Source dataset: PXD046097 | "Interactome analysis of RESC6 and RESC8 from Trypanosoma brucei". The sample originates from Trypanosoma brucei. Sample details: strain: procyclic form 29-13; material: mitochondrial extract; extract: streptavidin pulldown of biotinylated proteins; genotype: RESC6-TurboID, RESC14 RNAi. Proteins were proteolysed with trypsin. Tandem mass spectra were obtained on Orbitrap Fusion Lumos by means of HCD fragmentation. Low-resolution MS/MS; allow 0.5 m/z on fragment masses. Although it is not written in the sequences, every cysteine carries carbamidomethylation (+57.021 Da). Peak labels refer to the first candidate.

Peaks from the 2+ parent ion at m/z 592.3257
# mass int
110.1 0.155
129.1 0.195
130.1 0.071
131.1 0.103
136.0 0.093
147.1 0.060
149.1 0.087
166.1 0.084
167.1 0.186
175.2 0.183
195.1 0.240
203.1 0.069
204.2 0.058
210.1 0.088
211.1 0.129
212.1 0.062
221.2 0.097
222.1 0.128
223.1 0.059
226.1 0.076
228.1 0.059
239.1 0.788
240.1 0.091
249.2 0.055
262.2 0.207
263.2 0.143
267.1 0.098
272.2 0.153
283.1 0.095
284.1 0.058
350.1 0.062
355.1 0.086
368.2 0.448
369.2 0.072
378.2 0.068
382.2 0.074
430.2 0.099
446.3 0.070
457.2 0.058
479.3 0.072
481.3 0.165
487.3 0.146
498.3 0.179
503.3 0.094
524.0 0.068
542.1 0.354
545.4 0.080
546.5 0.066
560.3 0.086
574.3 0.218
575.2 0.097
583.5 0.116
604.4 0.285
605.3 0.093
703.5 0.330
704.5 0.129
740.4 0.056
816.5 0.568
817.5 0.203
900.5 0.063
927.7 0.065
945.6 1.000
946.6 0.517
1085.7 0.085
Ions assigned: 175.2 (y1 +R) | 503.3 (y4 +SQL) | 604.4 (y5 +T) | 703.5 (y6 +V) | 816.5 (y7 +L) | 945.6 (y8 +E) | 542.1 (y9(2+) +H) | 239.1 (b2 +TH) | 368.2 (b3 +E) | 481.3 (b4 +L) | 927.7 (y8-18) | 221.2 (b2-18) | 222.1 (b2-17) | 350.1 (b3-18) | 211.1 (a2) | 740.4 (a7) | 583.5 (precursor-18(2+)) | 110.1 (imm H) | 369.2 (b3+i) | 605.3 (y5+i) | 704.5 (y6+i) | 817.5 (y7+i) | 946.6 (y8+i)
Potential peptides:
#1 THELVTSQLR | 99%
PTMs: none
Formula: C50H86N16O17
Error: +1.0 ppm
Explained intensity: 60%
Cleavages seen: 7 of 9
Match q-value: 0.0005